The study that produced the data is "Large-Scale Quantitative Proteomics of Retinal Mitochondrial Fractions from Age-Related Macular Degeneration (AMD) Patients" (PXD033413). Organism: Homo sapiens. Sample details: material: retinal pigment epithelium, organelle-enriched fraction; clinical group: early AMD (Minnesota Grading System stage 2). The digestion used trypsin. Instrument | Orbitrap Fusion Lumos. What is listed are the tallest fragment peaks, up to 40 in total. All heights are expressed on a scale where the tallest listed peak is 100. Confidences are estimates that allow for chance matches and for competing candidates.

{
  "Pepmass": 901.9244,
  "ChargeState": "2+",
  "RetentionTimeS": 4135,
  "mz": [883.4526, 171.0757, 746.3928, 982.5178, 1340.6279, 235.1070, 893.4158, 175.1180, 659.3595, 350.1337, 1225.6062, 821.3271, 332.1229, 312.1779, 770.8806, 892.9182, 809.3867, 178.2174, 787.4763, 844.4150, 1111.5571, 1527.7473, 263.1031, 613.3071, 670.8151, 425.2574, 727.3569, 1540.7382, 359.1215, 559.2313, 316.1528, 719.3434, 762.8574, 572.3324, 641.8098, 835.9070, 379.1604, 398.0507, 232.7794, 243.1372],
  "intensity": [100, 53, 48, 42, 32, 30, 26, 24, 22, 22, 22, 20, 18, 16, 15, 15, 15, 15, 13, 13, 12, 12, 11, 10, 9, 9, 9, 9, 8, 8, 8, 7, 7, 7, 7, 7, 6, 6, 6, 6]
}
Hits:
* DFSLDNEVHSSFIHR | 99%
Share of listed intensity explained: 77%
Backbone bonds with an ion: 14 of 14
Source protein: Bone morphogenetic protein 7 (BMP7, P18075)
Location: 30-44
Neutral mass: 1801.834 Da
Termini: one end was not made by the enzyme
Identified fragments: y1 at 175.12, a2 at 235.11, b2 at 263.10, y2 at 312.18, b3-H2O at 332.12, b3 at 350.13, int DNE at 359.12, y3 at 425.26, y4 at 572.33, y10²⁺ at 613.31, y5 at 659.36, y11²⁺ at 670.82, y12²⁺ at 727.36, y6 at 746.39, y13²⁺ at 770.88, b7 at 821.33, y14-NH3²⁺ at 835.91, y14²⁺ at 844.42, y7 at 883.45, p-H2O²⁺ at 892.92, p-NH3²⁺ at 893.42, y8 at 982.52, y9 at 1111.56, y10 at 1225.61, y11 at 1340.63, y13 at 1540.74